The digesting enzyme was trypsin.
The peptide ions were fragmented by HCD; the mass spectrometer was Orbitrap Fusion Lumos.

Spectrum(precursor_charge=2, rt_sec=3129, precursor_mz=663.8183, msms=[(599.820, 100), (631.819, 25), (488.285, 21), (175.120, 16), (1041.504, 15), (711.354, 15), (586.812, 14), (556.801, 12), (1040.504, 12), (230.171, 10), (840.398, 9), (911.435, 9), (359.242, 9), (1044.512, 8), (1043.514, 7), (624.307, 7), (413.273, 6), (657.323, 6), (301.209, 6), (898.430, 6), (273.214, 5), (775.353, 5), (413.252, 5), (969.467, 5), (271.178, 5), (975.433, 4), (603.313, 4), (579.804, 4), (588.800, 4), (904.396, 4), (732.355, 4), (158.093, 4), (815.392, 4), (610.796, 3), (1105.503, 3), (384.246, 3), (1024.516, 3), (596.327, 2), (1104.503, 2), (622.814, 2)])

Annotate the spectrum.
  175.120 y1
  359.242 y3
  488.285 y4
  603.313 y5
  732.355 y6
  301.209 b1
  158.093 y1-17
  271.178 y2-17
  815.392 y7-64
  384.246 b2-64
  775.353 b5-64
  904.396 b6-64
  975.433 b7-64
  273.214 a1
  631.819 prec-64^2
  230.171 whole tag

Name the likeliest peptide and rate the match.
- [TMT6plex]-AM[Oxidation]M[Oxidation]EDEALR	99%

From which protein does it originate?
Alanine dehydrogenase (Dhaf_2068, B8FRW7), residues 333 to 341.

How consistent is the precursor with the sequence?
The calculated value is m/z 663.8152, and the resulting error is +4.7 ppm.